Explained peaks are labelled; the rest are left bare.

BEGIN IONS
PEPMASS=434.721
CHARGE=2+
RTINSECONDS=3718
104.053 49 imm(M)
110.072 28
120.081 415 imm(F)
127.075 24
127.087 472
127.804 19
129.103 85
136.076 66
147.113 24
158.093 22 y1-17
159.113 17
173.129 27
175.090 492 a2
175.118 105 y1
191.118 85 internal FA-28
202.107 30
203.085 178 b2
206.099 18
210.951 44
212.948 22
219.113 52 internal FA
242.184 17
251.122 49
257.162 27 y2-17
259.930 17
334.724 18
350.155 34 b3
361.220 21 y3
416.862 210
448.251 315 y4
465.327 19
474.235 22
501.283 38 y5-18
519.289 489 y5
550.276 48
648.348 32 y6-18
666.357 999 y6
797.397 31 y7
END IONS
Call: AMFASSVR (high)
Modifications: none
Intensity explained: 73%
Source protein: Small ribosomal subunit protein uS4m (NAM9, P27929)
Organism: Saccharomyces cerevisiae
Residues the ladder does not order: S6-V7

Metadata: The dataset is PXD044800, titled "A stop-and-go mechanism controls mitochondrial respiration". Material from Saccharomyces cerevisiae was analysed. Conditions of this sample: material: mitochondria. Proteolysis: trypsin. Acquisition instrument: Orbitrap Exploris 480.